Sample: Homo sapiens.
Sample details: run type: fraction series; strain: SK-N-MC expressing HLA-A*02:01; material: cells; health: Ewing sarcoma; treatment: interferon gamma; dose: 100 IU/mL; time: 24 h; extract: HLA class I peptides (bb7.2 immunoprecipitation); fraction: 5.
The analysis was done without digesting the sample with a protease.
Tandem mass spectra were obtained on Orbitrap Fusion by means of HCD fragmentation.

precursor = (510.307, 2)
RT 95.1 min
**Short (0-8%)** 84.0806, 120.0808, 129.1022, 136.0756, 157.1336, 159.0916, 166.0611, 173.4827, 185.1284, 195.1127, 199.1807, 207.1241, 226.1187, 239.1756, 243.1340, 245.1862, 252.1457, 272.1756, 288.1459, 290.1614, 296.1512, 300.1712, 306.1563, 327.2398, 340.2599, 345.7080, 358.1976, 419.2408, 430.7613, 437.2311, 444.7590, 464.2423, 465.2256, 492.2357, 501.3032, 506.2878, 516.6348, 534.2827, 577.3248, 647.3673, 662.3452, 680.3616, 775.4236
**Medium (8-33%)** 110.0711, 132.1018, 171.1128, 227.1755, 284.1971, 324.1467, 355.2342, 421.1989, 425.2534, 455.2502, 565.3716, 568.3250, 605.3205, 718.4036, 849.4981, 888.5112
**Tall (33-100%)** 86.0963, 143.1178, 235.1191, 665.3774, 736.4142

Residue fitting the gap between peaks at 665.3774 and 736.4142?
The separation is 71.0368, consistent with alanine (A) at residue mass 71.0371.

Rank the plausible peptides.
GLLAPHWLL
Assignment confidence: 99%

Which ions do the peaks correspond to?
132.10 y1; 245.19 y2; 568.33 y4; 665.38 y5; 736.41 y6; 849.50 y7; 425.25 y7²⁺; 171.11 b2; 284.20 b3; 355.23 b4; 775.42 b7; 888.51 b8; 444.76 b8²⁺; 227.18 y2-H2O; 143.12 a2; 327.24 a4; 501.30 parent-H2O²⁺; 157.13 internal LA-CO; 185.13 internal LA; 207.12 internal PH-CO; 235.12 internal PH; 272.18 internal WL-CO; 296.15 internal HW-CO; 300.17 internal WL; 306.16 internal APH; 324.15 internal HW; 419.24 internal LAPH; 421.20 internal PHW; 437.23 internal HWL; 492.24 internal APHW; 534.28 internal PHWL; 86.10 Imm-L/I; 110.07 Imm-H; 159.09 Imm-W

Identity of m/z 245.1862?
The ion at m/z 245.1862 is y2, corresponding to the last 2 residues (LL), charge 1+.

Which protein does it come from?
Phosphatidylinositol N-acetylglucosaminyltransferase subunit C (PIGC, Q92535), residues 78 to 86.

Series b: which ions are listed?
b2, b3, b4, b7 and b8.